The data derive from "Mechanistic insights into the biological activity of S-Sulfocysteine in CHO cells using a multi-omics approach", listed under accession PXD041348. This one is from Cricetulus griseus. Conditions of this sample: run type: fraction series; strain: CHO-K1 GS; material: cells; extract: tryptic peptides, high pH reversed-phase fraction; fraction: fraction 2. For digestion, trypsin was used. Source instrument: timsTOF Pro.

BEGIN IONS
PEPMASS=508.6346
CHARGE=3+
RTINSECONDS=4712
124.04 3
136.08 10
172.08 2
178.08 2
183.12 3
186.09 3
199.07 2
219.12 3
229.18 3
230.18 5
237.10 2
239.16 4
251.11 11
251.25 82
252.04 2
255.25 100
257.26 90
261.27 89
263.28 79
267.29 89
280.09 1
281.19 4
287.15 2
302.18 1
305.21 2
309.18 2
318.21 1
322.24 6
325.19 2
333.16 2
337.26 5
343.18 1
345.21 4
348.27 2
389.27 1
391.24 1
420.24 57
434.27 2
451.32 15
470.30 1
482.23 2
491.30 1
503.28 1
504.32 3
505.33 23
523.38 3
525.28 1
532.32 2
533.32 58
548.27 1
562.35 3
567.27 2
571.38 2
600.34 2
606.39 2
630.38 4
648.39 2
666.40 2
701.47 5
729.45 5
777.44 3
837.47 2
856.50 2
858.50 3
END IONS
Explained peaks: 451.32: y1, 666.40: y3, 420.24: b1, 533.32: b2, 630.38: b3, 729.45: b4, 858.50: b5, 562.35: y2-NH3, 648.39: y3-H2O, 325.19: y3-NH3 2+, 777.44: y4-H2O, 505.33: a2, 305.21: cleaved tag
Possible identities:
1. (+304.21)-DIPVESQK(+304.21) | 0.98
Molecular formula: C55[13C]14H116N12[15N]4O21 | Explained intensity: 22% | Bonds covered: 6 of 7 | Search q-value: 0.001 | Stretches of unproven order: S6-Q7